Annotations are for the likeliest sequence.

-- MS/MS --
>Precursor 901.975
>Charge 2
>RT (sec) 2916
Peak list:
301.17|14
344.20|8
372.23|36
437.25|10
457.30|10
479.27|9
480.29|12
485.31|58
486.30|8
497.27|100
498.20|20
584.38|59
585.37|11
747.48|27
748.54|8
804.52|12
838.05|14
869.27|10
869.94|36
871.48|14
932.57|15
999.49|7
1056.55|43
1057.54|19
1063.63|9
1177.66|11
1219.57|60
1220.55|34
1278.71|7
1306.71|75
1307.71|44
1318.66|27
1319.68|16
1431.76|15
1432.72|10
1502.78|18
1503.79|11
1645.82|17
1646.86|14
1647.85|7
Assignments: 497.27 -> y5, 871.48 -> y8, 999.49 -> y9, 1056.55 -> y10, 1219.57 -> y11, 1318.66 -> y12, 1431.76 -> y13, 1502.78 -> y14, 301.17 -> b1, 372.23 -> b2, 485.31 -> b3, 584.38 -> b4, 747.48 -> b5, 804.52 -> b6, 932.57 -> b7, 1063.63 -> b8, 1177.66 -> b9, 1306.71 -> b10, 479.27 -> y5-H2O, 480.29 -> y5-NH3, 344.20 -> a2, 457.30 -> a3, 1278.71 -> a10, 486.30 -> b3 isotope, 498.20 -> y5 isotope, 585.37 -> b4 isotope, 748.54 -> b5 isotope, 1057.54 -> y10 isotope, 1220.55 -> y11 isotope, 1307.71 -> b10 isotope, 1319.68 -> y12 isotope, 1432.72 -> y13 isotope, 1503.79 -> y14 isotope
Ranking:
1) [+229.1629]-AALVYGQMNEPPGAR | firm
Modifications: a TMT 6/10/11-plex tag on the N-terminus | Molecular formula: C76[13C]4H128N21[15N]O23S | Backbone bonds with an ion: 10 of 14 | Protein match: ATP synthase subunit beta (PECAL_5P13680, A0A8J2STP4) | Protein positions: 233-247 | Organism: Pelagomonas calceolata | Precursor neutral mass: 1801.935 Da

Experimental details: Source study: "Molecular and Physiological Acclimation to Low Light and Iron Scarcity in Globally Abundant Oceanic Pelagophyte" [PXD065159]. Taxon: Pelagomonas calceolata. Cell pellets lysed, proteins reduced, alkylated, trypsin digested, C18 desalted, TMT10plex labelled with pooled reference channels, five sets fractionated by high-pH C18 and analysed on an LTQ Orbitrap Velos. Sample conditions: strain: CCMP1756; material: cells; medium: Aquil synthetic seawater; mixed conditions: iron replete, deplete and resupply at high and low light, day and night, plus pooled reference; fraction: 3. Protein cleavage by trypsin. MS/MS on LTQ Orbitrap Velos, fragmentation by CID. Expect fragment mass errors of up to 0.5 m/z.